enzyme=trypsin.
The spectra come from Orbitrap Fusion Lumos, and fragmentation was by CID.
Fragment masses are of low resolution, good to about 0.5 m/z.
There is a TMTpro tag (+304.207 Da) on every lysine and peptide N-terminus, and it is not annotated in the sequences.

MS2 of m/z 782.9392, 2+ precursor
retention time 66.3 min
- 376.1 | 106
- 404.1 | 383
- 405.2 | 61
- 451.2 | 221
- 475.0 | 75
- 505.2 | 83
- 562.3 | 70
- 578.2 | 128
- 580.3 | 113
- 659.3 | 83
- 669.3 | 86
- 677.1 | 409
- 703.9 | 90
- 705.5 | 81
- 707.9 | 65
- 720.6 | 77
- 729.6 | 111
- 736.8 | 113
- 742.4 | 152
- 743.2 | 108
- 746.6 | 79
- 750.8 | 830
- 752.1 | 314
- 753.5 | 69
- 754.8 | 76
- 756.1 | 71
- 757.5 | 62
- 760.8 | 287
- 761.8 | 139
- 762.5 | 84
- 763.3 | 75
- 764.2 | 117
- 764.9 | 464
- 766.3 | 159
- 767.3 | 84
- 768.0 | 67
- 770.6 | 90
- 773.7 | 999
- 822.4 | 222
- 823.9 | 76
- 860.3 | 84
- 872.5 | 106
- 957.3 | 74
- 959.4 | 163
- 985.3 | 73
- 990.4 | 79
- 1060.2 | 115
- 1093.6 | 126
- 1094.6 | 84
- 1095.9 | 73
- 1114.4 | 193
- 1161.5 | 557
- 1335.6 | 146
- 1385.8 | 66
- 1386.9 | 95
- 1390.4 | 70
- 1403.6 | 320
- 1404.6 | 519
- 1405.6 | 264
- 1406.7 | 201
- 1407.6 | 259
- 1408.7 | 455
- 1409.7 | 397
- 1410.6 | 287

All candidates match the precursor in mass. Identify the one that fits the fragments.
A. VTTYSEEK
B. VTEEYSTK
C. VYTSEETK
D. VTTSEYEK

Option D.

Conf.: firm
Assigned peaks: y1+ +K (451.2), y2+ +E (580.3), y4+ +EY (872.5), y5+ +S (959.4), y7+ +TT (1161.5), b1+ +V (404.1), b2+ +T (505.2), b5+ +TSE (822.4), b6+ +Y (985.3), b7+ +E (1114.4), y2-H2O+ (562.3), a1+ (376.1), a3+ (578.2), parent-H2O++ (773.7), b1+ isotope (405.2)